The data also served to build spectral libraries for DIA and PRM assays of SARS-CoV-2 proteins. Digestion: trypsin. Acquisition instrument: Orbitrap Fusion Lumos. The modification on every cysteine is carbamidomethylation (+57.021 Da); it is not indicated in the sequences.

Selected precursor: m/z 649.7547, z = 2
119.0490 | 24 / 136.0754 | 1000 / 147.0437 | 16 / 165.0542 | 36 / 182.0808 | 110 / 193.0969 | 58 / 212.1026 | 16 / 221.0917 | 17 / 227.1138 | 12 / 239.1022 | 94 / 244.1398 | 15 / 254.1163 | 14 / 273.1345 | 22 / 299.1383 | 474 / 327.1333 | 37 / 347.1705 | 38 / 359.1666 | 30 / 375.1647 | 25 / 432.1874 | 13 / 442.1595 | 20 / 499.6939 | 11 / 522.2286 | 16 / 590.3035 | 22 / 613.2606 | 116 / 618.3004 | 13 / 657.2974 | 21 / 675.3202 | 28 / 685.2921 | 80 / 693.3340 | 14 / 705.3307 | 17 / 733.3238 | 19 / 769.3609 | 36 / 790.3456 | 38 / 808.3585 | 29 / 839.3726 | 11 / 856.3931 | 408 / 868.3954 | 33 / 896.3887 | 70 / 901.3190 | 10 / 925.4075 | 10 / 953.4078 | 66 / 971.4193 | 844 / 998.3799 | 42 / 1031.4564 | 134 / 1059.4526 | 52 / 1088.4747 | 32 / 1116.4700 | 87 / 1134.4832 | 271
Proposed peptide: NWPCYECNR 85%
Mods: only the fixed ones
Elemental formula: C54H75N17O17S2
Calculated monoisotopic mass: 1297.4968 Da
Bonds covered: 2 of 8
Observed mass: 1297.495 Da
Stretches of unproven order: N1-W2, C4-R9
Matched peaks: 136.0754 imm. Y; 273.1345 a2; 442.1595 y6-H2O 2+; 499.6939 y7 2+; 901.3190 y6; 998.3799 y7